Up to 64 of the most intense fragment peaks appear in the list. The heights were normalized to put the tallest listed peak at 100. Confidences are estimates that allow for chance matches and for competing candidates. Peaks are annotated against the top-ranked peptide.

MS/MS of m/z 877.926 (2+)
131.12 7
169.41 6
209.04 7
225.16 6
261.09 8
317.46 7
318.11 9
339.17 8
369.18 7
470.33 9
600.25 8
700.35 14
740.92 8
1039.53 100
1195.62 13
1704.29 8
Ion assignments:
int ME	261.09
int GME	318.11
y6	700.35
y9	1039.53
y11	1195.62
Interpretation: LGMEEGVPIEHGMVTR 60%

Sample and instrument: Organism of origin: Nitrospira moscoviensis. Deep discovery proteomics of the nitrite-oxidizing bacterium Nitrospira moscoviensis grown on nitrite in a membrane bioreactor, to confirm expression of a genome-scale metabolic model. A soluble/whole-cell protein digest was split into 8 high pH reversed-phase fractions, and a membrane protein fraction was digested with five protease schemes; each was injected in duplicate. The sample: run type: fraction series; strain: M-1; genome: NZ_CP011801.1; material: cells; medium: NOB mineral salts medium with nitrite; setting: membrane bioreactor, steady state; extract: soluble protein fraction, high pH reversed-phase fractionated; fraction: high pH fraction 8. Digest: trypsin. The peptides were measured on Q Exactive.